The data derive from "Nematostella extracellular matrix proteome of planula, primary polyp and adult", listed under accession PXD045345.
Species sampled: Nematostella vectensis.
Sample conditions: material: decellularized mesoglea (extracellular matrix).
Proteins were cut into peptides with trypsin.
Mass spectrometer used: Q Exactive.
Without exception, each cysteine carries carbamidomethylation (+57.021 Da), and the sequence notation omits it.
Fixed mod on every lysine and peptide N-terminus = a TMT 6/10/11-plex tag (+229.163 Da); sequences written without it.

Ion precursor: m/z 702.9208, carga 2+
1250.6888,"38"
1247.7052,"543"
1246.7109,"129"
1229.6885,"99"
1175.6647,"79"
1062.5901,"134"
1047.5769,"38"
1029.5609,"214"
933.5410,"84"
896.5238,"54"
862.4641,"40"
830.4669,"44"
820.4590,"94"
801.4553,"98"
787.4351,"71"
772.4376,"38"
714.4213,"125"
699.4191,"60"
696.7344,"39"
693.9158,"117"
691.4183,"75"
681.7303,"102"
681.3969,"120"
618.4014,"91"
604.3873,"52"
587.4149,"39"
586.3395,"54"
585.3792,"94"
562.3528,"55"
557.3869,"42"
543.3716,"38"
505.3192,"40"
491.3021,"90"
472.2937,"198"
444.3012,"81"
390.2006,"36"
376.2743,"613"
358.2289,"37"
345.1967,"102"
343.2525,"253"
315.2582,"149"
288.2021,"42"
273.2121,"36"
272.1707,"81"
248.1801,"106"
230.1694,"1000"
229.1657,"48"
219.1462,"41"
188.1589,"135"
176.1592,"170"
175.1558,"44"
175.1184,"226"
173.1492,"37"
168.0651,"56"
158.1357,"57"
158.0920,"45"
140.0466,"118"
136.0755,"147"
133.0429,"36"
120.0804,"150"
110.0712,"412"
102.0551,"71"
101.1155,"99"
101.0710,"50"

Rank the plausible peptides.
{"LEIESIDK": "confident"}

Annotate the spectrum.
376.2743,y1
491.3021,y2
604.3873,y3
691.4183,y4
820.4590,y5
933.5410,y6
1062.5901,y7
343.2525,b1
472.2937,b2
585.3792,b3
714.4213,b4
801.4553,b5
1029.5609,b7
896.5238,b6-H2O
315.2582,a1
444.3012,a2
557.3869,a3
693.9158,precursor-H2O²⁺
102.0551,imm E
230.1694,cleaved tag

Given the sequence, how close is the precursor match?
Taking 702.9211 as the calculated m/z, the error equals -0.5 ppm.

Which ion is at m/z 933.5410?
The peak at m/z 933.5410 is the ion y6, which here means the last 6 residues (IESIDK), charge 1+.